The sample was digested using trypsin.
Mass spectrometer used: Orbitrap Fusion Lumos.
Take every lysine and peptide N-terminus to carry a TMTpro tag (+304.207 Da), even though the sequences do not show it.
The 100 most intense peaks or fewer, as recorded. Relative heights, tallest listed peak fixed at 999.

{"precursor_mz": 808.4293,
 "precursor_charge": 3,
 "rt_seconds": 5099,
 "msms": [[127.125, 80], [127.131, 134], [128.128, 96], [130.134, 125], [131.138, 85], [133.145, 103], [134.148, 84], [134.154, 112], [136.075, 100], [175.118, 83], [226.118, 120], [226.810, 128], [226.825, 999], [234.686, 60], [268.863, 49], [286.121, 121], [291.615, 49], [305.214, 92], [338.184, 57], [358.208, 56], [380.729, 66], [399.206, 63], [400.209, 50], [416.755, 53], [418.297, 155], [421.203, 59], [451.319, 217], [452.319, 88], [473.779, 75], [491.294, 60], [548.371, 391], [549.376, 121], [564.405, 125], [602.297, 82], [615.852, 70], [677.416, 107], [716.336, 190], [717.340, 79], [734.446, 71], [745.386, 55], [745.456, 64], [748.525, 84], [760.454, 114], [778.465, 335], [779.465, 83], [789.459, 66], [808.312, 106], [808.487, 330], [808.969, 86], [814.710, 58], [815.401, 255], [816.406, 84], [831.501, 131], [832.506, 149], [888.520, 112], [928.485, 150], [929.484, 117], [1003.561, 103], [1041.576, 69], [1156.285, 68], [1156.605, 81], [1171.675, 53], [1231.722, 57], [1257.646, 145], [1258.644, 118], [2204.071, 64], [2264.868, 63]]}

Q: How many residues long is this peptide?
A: Residues: 19.

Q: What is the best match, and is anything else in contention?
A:
1) LGTTTPAGYTDLLVNYTYR	high, 99%

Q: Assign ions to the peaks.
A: 175.118 -> y1, 338.184 -> y2, 602.297 -> y4, 716.336 -> y5, 815.401 -> y6, 928.485 -> y7, 1041.576 -> y8, 1156.605 -> y9, 1257.646 -> y10, 418.297 -> b1, 677.416 -> b4, 778.465 -> b5, 1003.561 -> b8, 399.206 -> y6-H2O^2, 760.454 -> b5-H2O, 548.371 -> a3, 226.118 -> internal-PAG, 136.075 -> immonium Y, 305.214 -> whole tag, 127.125 -> reporter, 127.131 -> reporter, 128.128 -> reporter, 130.134 -> reporter, 131.138 -> reporter, 133.145 -> reporter, 134.148 -> reporter, 134.154 -> reporter, 549.376 -> a3 iso1, 717.340 -> y5 iso1, 779.465 -> b5 iso1, 816.406 -> y6 iso1, 929.484 -> y7 iso1, 1258.644 -> y10 iso1

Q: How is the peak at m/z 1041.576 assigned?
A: Peak at m/z 1041.576, assigned y8: the last 8 residues (LLVNYTYR), charge 1+.